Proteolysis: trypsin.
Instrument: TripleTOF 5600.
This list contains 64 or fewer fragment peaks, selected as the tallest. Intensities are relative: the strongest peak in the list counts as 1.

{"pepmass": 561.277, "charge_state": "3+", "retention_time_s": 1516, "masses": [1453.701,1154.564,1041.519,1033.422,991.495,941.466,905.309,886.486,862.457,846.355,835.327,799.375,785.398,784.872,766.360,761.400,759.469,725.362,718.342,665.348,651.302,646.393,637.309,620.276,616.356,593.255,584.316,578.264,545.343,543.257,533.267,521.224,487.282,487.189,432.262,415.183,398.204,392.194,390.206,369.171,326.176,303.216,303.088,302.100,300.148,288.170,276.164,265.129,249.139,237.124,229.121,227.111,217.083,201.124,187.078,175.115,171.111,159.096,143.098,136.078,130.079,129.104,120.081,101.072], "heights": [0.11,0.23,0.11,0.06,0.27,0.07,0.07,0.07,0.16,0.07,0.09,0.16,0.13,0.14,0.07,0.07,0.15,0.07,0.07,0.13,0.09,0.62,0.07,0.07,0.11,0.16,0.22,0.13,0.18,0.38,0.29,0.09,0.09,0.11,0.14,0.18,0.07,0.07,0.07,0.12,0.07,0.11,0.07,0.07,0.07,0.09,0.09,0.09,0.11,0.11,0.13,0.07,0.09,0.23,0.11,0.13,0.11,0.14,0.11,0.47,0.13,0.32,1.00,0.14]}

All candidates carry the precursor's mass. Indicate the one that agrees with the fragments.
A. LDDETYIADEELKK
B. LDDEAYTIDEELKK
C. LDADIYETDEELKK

Select C (LDADIYETDEELKK).

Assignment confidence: 0.99
Peak labels: y1-H2O (129.104); imm Y (136.078); a2 (201.124); b2 (229.121); int DAD (302.100); b4 (415.183); int DIYE (521.224); y12-H2O++ (718.342); y6 (761.400); y13++ (784.872); y7 (862.457); y8 (991.495); y9 (1154.564); y12 (1453.701)